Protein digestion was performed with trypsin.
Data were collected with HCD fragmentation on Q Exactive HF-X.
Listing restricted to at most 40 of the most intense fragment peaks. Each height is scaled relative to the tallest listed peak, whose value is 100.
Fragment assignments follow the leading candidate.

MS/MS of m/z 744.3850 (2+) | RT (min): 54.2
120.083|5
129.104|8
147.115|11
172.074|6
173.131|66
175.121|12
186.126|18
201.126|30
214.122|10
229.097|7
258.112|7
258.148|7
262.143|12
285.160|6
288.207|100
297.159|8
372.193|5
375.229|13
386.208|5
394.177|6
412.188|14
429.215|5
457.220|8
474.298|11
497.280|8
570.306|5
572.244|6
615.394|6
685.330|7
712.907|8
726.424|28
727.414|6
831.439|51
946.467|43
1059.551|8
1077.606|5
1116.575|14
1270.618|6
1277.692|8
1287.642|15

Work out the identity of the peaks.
{"147.12": "y1", "262.14": "y2", "375.23": "y3", "474.30": "y4", "831.44": "y7", "946.47": "y8", "1059.55": "y9", "1116.58": "y10", "1287.64": "y12", "201.13": "b2", "258.15": "b3", "372.19": "b4", "429.22": "b5", "129.10": "y1-H2O", "1270.62": "y12-NH3", "412.19": "b5-NH3", "173.13": "a2", "172.07": "internal GN", "229.10": "internal GNG", "285.16": "internal LGN", "457.22": "internal IDPM", "570.31": "internal PMEVI", "685.33": "internal PMEVID"}

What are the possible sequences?
SLGNGIDPMEVIDK, probability 0.99

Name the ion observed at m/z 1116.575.
Assignment for m/z 1116.575: y10, i.e. the last 10 residues (GIDPMEVIDK), charge 1+.

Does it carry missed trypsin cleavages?
The peptide contains none.